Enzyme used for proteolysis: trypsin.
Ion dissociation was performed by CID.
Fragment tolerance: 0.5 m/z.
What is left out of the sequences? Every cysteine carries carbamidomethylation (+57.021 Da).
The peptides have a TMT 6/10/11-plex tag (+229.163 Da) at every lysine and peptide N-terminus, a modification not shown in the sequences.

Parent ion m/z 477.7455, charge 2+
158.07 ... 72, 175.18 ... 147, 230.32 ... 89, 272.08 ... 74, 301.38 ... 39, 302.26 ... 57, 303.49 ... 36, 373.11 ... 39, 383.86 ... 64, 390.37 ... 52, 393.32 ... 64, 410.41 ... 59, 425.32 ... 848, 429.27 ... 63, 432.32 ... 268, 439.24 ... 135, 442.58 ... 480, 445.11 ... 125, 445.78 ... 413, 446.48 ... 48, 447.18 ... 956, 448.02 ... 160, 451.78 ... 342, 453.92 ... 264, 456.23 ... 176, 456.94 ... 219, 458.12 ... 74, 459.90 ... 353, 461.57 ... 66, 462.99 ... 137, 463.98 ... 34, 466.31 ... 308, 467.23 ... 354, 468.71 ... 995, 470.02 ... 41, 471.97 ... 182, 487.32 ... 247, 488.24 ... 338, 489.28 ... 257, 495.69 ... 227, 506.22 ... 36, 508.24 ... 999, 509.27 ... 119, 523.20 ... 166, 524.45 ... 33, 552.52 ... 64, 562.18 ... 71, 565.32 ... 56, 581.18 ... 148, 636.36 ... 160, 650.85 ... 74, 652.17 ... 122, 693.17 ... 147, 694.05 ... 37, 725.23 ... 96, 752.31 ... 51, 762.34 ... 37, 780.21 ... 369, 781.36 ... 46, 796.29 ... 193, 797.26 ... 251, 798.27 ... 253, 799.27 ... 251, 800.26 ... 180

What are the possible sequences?
YDGAGSR
ID confidence: secure, 99%

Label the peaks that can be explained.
[(508.24, "b2"), (468.71, "precursor-H2O++"), (447.18, "y5"), (780.21, "b6"), (448.02, "y5 isotope"), (636.36, "b4"), (175.18, "y1"), (693.17, "b5"), (509.27, "b2 isotope"), (158.07, "y1-NH3"), (562.18, "y6"), (393.32, "b1"), (429.27, "y5-H2O"), (565.32, "b3"), (390.37, "y4"), (752.31, "a6"), (781.36, "b6 isotope"), (373.11, "y4-NH3"), (762.34, "b6-H2O"), (694.05, "b5 isotope")]